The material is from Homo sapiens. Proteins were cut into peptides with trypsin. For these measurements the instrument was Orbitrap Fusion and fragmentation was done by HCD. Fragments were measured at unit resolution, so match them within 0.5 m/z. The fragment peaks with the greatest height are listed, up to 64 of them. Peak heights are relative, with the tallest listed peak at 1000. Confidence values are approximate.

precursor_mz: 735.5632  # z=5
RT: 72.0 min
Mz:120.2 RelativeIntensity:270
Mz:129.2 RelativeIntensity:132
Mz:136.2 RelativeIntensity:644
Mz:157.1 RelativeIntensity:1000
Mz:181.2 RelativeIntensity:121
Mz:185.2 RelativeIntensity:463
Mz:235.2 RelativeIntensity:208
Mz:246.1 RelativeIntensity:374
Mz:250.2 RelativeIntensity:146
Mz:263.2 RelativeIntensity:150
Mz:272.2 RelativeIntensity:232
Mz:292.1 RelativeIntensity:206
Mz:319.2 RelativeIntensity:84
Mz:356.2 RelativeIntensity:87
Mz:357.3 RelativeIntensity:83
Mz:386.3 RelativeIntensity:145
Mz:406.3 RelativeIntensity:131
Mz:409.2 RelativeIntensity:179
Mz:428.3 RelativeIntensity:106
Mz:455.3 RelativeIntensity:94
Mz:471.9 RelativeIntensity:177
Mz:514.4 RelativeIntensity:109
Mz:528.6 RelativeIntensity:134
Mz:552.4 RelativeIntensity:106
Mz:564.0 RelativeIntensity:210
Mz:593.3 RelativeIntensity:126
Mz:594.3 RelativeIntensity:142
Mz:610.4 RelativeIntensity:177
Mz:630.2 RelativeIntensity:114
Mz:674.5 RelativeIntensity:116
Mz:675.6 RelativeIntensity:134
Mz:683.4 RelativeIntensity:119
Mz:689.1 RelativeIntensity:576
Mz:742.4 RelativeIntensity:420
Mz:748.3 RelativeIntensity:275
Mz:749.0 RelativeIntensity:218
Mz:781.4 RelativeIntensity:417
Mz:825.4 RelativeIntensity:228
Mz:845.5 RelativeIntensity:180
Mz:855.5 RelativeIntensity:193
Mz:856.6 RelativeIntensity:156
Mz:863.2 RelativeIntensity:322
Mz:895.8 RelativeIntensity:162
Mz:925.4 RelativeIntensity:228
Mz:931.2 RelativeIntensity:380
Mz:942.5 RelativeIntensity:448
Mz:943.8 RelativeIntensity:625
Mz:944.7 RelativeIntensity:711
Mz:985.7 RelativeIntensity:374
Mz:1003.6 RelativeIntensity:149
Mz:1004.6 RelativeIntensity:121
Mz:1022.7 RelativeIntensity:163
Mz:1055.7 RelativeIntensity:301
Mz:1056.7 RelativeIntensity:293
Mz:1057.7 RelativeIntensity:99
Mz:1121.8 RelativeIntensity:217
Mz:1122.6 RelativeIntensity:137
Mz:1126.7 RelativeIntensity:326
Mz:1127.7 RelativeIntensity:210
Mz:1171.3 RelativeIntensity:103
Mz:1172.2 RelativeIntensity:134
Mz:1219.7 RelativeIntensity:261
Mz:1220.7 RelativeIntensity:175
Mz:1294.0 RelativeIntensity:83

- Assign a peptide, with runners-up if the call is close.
  AIMNYQYGFNMVMSHPHAVNEIALSLNNKNPR, near certain

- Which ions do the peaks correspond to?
  272.2 y2; 386.3 y3; 514.4 y4; 742.4 y6; 855.5 y7; 428.3 y7(2+); 942.5 y8; 1055.7 y9; 1126.7 y10; 564.0 y10(2+); 895.8 y16(2+); 943.8 y17(2+); 675.6 y18(3+); 1121.8 y20(2+); 748.3 y20(3+); 1171.3 y21(2+); 781.4 y21(3+); 1294.0 y23(2+); 863.2 y23(3+); 931.2 y25(3+); 185.2 b2; 593.3 b5; 610.4 y5-18; 157.1 a2 or y1-18; 120.2 immonium F; 136.2 immonium Y; 1127.7 y10 isotope

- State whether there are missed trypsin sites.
  Missed sites: 1, after K29.

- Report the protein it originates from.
  Formin-like protein 2 (FMNL2, Q96PY5), residues 230 to 261.

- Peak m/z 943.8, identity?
  The ion observed at m/z 943.8 is y17(2+). It represents the last 17 residues (PHAVNEIALSLNNKNPR), charge 2+.